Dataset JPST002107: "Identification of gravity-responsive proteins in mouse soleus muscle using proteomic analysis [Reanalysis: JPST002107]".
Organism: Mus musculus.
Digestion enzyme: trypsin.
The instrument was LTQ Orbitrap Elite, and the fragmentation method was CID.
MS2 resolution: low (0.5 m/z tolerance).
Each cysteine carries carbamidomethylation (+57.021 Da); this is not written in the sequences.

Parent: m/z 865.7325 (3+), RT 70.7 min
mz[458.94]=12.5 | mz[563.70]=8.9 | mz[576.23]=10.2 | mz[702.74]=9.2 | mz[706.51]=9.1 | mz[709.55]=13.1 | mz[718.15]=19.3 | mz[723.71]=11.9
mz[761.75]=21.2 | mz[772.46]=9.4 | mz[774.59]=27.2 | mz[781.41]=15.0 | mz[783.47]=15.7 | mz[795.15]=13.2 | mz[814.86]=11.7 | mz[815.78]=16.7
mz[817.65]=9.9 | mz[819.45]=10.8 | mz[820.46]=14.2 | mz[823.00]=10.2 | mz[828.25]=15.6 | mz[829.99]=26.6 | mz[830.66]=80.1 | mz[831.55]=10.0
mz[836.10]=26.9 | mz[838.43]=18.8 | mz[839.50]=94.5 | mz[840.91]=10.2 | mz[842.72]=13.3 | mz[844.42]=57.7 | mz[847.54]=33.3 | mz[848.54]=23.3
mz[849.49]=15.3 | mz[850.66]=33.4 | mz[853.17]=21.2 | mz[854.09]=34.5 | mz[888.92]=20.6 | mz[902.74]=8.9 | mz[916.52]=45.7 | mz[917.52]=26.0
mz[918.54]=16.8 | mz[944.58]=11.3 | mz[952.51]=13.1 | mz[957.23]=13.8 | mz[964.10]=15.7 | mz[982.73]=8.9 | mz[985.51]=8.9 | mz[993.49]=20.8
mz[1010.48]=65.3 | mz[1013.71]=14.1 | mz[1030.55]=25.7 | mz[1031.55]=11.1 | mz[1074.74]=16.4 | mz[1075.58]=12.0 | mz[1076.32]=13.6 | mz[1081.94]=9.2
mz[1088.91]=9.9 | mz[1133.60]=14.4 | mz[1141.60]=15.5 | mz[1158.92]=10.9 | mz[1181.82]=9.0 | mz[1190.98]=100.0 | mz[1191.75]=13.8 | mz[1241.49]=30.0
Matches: {"ITDDMDQVELKEFN[Deamidated]PNEQSWR": 0.35, "ITDDMDQVELKEFNPNEQ[Deamidated]SWR": 0.15, "ITDDMDQVELKEFNPN[Deamidated]EQSWR": 0.10, "ITDDMDQ[Deamidated]VELKEFNPNEQSWR": 0.05}
Localization is not certain.
Observed mass: 2594.176 Da
Matched peaks, assuming the first: y7 at 916.52, y7++ at 458.94, y13++ at 839.50, y17++ at 1076.32, y18++ at 1133.60, y19++ at 1190.98, y20++ at 1241.49, b18++ at 1074.74, y4 or b5 at 576.23, b12++ or y11-H2O++ at 709.55, y6 or b7 at 819.45, b15++ or y14++ at 888.92, y16++ or b17++ at 1010.48, y7 isotope at 917.52